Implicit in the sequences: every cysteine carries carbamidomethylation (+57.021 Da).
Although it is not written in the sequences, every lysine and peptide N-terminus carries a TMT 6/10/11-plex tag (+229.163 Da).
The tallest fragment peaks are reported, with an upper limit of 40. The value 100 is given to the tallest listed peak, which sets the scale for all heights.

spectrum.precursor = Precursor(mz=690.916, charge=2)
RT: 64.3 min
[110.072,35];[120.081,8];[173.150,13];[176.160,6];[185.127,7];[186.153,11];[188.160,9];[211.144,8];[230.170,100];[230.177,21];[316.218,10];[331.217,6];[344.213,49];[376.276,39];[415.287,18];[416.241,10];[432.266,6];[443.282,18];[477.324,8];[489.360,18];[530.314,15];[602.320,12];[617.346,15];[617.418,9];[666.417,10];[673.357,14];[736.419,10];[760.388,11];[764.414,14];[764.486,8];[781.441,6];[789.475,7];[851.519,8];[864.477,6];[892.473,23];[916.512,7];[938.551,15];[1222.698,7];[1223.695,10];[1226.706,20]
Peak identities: 376.276 -> y1 +K | 489.360 -> y2 +L | 617.418 -> y3 +Q | 764.486 -> y4 +F | 851.519 -> y5 +S | 938.551 -> y6 +S | 344.213 -> b1 +N | 443.282 -> b2 +V | 530.314 -> b3 +S | 617.346 -> b4 +S | 764.414 -> b5 +F | 892.473 -> b6 +Q | 316.218 -> a1 | 415.287 -> a2 | 736.419 -> a5 | 864.477 -> a6 | 120.081 -> immonium F | 230.170 -> cleaved tag
Best match: NVSSFQLK, near certain, 99%
Elemental formula: C57[13C]8H107N13[15N]2O17; Intensity explained: 61%; Bond coverage: 7 of 7; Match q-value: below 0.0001; Protein match: SWI/SNF-related matrix-associated actin-dependent regulator of chromatin subfamily A member 1 (SMARCA1, P28370); Protein positions: 60-67; Observed mass: 1379.817 Da

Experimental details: Organism of origin: Homo sapiens. Conditions of this sample: run type: fraction series; material: cells; fraction: 7. The digestion used trypsin. The peptide ions were fragmented by HCD; the mass spectrometer was Q Exactive HF.